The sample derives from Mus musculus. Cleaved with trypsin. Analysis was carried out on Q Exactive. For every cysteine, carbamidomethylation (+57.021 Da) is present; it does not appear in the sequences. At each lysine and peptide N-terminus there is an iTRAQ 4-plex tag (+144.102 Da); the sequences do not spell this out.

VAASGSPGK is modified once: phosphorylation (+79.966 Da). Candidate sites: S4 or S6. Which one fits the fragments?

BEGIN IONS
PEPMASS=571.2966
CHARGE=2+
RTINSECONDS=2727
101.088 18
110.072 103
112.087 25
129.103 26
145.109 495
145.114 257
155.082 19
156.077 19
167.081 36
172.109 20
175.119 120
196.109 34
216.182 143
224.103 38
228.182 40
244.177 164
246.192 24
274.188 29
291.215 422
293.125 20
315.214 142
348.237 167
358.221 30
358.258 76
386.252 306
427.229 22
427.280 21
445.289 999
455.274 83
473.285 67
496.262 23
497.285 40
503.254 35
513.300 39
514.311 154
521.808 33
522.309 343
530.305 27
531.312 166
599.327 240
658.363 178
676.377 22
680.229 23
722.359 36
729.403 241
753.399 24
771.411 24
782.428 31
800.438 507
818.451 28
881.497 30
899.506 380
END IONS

The modification must be on S6, not on S4, to fit b4 at 473.285 and b5 at 530.305. Modified at S6: VAASGS[Phospho]PGK.

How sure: 0.99
Fragment annotation: y3 = 445.289, y8-H3PO4 = 800.438, whole tag = 145.109, y1 = 291.215, precursor-H3PO4^2 = 522.309, b3 = 386.252, y7-H3PO4 = 729.403, b6-H3PO4 = 599.327, y6-H3PO4 = 658.363, y2 = 348.237, b1 = 244.177, y4-H3PO4 = 514.311, a1 = 216.182, b2 = 315.214, b4-H2O = 455.274, a3 = 358.258, b4 = 473.285, y1-NH3 = 274.188, b5 = 530.305, b8-H3PO4 = 753.399, y3-H2O = 427.280, internal-PG = 155.082